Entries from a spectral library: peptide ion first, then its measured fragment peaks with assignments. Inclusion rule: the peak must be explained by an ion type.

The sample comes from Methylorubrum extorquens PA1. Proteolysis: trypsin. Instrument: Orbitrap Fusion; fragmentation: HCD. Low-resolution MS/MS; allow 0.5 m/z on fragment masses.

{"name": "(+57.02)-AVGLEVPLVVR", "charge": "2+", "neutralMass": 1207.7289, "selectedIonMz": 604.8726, "masses": [200.12, 981.62, 583.52, 285.16, 811.61, 682.44, 228.10, 982.65, 584.56, 532.13, 175.20, 527.34, 812.49, 924.58, 129.14, 157.14, 1080.71, 925.57, 566.48], "heights": [10000, 7446, 3191, 3130, 2693, 2605, 2554, 2200, 1316, 944, 842, 757, 725, 700, 553, 524, 490, 481, 434], "label": ["a_2", "y_9", "y_5", "b_3", "y_7", "y_6", "b_2", "y_9 13C", "y_5 13C", "y_10-H2O^2", "y_1", "b_5", "y_7 13C", "y_8", "b_1", "y_1-H2O", "y_10", "y_8 13C", "y_5-NH3"]}
Confidence in the match: fairly confident

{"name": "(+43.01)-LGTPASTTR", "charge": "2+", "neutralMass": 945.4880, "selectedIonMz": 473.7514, "masses": [632.39, 129.12, 316.62, 633.34, 157.12, 214.06, 464.19, 535.29, 790.58, 315.18, 465.07, 175.16, 287.10, 733.48, 377.18, 614.43, 536.30, 297.21], "heights": [10000, 2834, 2832, 2250, 2177, 2150, 2083, 1700, 1357, 1107, 723, 562, 536, 409, 363, 336, 297, 262], "label": ["y_6", "a_1", "y_6^2", "y_6 13C", "b_1", "b_2", "y_4", "y_5", "y_8", "b_3", "y_4 13C", "y_1", "a_3", "y_7", "y_3", "y_6-H2O", "y_5 13C", "b_3-H2O"]}
Confidence in the match: fairly confident

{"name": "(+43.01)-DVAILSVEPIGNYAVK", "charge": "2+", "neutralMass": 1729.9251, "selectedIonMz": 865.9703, "masses": [329.15, 442.16, 861.64, 258.06, 990.63, 624.32, 642.32, 555.33, 1176.63, 723.37, 300.17, 1089.63, 136.15, 972.47, 159.10, 625.51, 651.44], "heights": [10000, 8149, 5708, 5000, 3276, 2942, 2019, 1807, 1678, 1370, 1279, 1230, 1112, 1044, 994, 911, 896], "label": ["b_3", "b_4", "y_8", "b_2", "y_9", "b_6-H2O", "b_6", "b_5", "y_11", "b_7-H2O", "y_3-NH3", "y_10", "imm(Y)", "y_9-H2O", "b_1", "b_6-H2O 13C", "y_6"]}
Confidence in the match: fairly confident